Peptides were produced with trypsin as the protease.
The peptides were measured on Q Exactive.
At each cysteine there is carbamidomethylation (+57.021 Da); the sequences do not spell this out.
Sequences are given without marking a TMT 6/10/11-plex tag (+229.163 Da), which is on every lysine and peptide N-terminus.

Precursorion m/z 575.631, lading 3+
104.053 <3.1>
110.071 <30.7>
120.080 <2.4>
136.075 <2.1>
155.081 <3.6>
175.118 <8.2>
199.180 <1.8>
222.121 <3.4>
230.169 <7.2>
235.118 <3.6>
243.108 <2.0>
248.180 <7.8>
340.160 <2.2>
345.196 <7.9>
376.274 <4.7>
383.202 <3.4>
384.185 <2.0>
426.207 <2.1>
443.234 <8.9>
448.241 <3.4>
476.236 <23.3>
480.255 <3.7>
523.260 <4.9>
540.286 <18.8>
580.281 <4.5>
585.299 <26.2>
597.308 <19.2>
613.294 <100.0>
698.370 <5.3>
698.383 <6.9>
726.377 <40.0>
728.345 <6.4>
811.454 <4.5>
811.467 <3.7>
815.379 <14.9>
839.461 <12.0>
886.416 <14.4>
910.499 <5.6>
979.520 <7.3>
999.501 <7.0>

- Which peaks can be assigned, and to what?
  613.29 → b3
726.38 → b4
110.07 → immonium H
585.30 → a3
476.24 → b2
597.31 → y7
540.29 → y6
815.38 → y9
886.42 → y10
839.46 → b5
443.23 → y5
175.12 → y1
345.20 → b1
979.52 → b7-H2O
230.17 → tag ion
999.50 → y11
698.38 → a4
728.35 → y8
910.50 → b6
523.26 → y6-NH3
580.28 → y7-NH3
811.47 → a5
155.08 → int. GP
222.12 → y5^2+
448.24 → a2
104.05 → immonium M
426.21 → y5-NH3

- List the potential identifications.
  DMHLLASMGPPGGGR
Probability correct: 0.99
Close rivals: none

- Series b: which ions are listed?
  b1, b2, b3, b4, b5 and b6.